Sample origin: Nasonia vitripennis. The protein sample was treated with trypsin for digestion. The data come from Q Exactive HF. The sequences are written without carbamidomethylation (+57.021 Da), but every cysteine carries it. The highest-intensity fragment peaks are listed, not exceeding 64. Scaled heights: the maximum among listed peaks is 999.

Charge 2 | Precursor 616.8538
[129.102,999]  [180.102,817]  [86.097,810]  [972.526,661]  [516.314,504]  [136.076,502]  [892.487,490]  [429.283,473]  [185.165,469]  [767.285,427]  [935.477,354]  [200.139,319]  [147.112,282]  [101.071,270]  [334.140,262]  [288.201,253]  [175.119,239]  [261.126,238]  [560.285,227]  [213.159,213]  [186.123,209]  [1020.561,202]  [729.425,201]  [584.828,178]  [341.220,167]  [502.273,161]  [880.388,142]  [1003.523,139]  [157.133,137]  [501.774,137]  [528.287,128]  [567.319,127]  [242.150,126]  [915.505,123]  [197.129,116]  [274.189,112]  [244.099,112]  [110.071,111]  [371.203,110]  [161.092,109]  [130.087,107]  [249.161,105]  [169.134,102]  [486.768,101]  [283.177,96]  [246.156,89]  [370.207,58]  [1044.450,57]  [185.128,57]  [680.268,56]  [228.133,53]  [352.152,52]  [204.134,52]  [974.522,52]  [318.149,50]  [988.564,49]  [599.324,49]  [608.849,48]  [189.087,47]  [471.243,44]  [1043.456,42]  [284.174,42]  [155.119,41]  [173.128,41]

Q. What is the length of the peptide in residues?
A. 11 residues.

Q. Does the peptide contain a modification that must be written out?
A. No, nothing to report.

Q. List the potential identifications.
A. {"VLQYNVPSGKK": "confident, 98%"}

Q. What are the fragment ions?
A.
86.097 → Imm-L/I
101.071 → Imm-Q
129.102 → y1-H2O
130.087 → y1-NH3
136.076 → Imm-Y
147.112 → y1
185.165 → a2
213.159 → b2
341.220 → b3
370.207 → PSGK internal
501.774 → y9-H2O²⁺
502.273 → y9-H2O²⁺ iso1
516.314 → y5
567.319 → y10²⁺
729.425 → y7
892.487 → y8
1003.523 → y9-NH3
Probably co-isolated: IM[Oxidation]GPNFQPGKK (2+, m/z 616.83): b2 261.126, b3 318.149, y4 429.283, y8 915.505, y9 972.526